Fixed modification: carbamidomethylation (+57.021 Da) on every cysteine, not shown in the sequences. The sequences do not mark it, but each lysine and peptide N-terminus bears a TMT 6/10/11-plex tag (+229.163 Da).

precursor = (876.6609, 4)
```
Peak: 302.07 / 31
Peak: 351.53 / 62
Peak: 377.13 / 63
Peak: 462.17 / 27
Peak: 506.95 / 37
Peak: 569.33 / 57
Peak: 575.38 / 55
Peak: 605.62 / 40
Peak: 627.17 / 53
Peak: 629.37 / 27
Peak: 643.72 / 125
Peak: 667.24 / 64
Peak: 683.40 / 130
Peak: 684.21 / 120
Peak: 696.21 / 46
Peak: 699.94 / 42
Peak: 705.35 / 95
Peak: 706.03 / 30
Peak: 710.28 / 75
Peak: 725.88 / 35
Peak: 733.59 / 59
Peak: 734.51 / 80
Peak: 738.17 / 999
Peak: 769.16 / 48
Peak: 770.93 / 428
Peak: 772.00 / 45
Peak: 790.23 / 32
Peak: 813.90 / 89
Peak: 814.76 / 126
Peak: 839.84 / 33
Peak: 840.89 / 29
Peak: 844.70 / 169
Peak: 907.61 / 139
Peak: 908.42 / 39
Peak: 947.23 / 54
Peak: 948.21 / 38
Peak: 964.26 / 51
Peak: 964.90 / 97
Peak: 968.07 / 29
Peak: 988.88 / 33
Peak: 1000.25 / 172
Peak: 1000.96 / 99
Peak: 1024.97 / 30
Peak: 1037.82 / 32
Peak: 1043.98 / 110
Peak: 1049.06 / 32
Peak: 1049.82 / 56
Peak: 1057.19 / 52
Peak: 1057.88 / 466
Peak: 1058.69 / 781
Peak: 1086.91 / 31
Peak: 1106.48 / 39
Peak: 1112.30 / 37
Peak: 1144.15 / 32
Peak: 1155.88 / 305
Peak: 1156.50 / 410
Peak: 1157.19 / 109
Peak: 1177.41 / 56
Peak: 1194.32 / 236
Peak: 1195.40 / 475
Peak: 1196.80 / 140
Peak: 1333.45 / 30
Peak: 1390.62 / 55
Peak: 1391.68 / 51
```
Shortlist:
* NKPPEIDITCWDADPVPEEEEGFEGGD, high, 99%
Modified residues: only the fixed ones; Chemical formula: C147[13C]8H229N33[15N]2O55S; Monoisotopic mass: 3502.6128 Da; Intensity explained: 30%; Cleavages seen: 9 of 26; Protein: Drebrin (DBN1, Q16643); Protein's organism: Homo sapiens; Peptide ends: one end was not made by the enzyme; Order not fixed by the main ion series: N1-I6, D7-C10, W11-D12, P15-V16, P17-E19, E21-F23, E24-D27
What each peak is:
377.13  y4
569.33  b6++
683.40  b8++ or b2-H2O
710.28  y7
813.90  b10++
964.90  b12++
1000.25  b13++
1057.88  b14++
1155.88  b16++
1194.32  y11
1195.40  b17-H2O++
1333.45  b19++
1390.62  y13
1391.68  y13 13C

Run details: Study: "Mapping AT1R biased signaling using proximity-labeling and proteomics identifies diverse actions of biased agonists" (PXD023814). Taxonomy: Homo sapiens. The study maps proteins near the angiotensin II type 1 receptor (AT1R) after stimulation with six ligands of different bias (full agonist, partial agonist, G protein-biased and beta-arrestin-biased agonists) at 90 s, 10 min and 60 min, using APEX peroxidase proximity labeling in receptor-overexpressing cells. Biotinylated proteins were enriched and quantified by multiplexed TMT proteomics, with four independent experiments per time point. Recorded for this sample: material: cells (streptavidin-enriched proximity-labeled proteins); genotype: doxycycline-inducible AT1R-APEX overexpression; extract: biotin-streptavidin enrichment; method: TMT multiplexed labeling, Orbitrap. Proteins were proteolysed with trypsin. Fragmented using CID. The fragment scans are low resolution (about ±0.5 m/z).